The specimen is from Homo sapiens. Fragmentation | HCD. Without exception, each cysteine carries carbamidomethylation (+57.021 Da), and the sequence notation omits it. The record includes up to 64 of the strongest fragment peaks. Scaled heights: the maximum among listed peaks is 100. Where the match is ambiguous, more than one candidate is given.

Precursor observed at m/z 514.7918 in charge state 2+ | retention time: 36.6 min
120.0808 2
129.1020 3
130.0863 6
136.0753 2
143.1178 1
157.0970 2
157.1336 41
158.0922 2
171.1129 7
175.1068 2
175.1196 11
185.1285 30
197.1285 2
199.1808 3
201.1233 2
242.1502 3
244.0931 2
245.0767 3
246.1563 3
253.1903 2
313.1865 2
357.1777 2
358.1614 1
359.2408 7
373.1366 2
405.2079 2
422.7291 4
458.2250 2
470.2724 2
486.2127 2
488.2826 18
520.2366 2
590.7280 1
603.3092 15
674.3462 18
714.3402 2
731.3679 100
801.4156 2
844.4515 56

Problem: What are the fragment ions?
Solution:
143.1178	internal-LG-CO
157.1336	a2
158.0922	y1-NH3
171.1129	internal-LG
175.1196	y1
185.1285	b2
242.1502	internal-LGA
244.0931	internal-GAD
245.0767	internal-DE
246.1563	y2
357.1777	internal-LGAD
358.1614	internal-DEL
359.2408	y3
373.1366	internal-GADE
422.7291	y8++
470.2724	y4-H2O
488.2826	y4
603.3092	y5
674.3462	y6
714.3402	y7-NH3
731.3679	y7
844.4515	y8

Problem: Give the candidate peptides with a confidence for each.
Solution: ALLGADELAR (prob. 0.99)

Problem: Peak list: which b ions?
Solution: b2.

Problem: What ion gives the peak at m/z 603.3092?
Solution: What appears at m/z 603.3092 is y5, namely the last 5 residues (DELAR), charge 1+.